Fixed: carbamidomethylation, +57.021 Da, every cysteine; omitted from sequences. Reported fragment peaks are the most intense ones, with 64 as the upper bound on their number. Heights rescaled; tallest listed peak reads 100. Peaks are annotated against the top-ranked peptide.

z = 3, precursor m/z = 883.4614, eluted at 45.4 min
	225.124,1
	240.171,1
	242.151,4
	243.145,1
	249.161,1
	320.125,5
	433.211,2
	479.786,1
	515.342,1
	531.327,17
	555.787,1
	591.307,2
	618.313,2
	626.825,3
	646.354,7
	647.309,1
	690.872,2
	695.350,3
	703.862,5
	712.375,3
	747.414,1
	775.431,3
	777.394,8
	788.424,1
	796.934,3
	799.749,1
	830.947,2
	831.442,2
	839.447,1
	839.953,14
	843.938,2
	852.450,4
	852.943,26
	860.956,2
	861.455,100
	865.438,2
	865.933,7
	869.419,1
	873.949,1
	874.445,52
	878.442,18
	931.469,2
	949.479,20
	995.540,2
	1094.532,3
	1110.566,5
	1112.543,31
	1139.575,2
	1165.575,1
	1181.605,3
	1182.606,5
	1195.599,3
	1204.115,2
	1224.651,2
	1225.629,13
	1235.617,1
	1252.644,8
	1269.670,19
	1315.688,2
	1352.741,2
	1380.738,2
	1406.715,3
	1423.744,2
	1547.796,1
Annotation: 531.33 is y5, 646.35 is y6, 777.39 is y7, 878.44 is y8, 949.48 is y9, 1112.54 is y10, 1225.63 is y11, 1204.12 is y21^2, 242.15 is b2, 995.54 is b8, 1110.57 is b9, 555.79 is b9^2, 1181.61 is b10, 591.31 is b10^2, 1252.64 is b11, 626.83 is b11^2, 1423.74 is b12, 712.38 is b12^2, 931.47 is y9-H2O, 1094.53 is y10-H2O, 1195.60 is y21-NH3^2, 225.12 is b2-NH3, 865.44 is b7-NH3, 1235.62 is b11-NH3, 618.31 is b11-NH3^2, 1406.72 is b12-NH3, 703.86 is b12-NH3^2, 1224.65 is a11
Suggested sequence: LQNNQQRIDAAK(carb)IYATMDGTVVR - 90%
Formula: C111H186N36O37S; Monoisotopic mass: 2647.3500 Da; Mass error: +4.7 ppm; Share of listed intensity explained: 39%; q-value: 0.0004; From protein: Putative Efflux transporter, membrane fusion protein (NITINOP_0488, A0A0S4KQK5); Location: 299-321; Species: Candidatus Nitrospira; Precursor neutral mass: 2647.362 Da

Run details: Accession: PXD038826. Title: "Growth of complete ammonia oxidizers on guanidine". Species: Candidatus Nitrospira inopinata. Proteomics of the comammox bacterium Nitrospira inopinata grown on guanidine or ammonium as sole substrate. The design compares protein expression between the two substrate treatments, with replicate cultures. For digestion, trypsin was used. Spectra were recorded on Q Exactive HF using HCD fragmentation.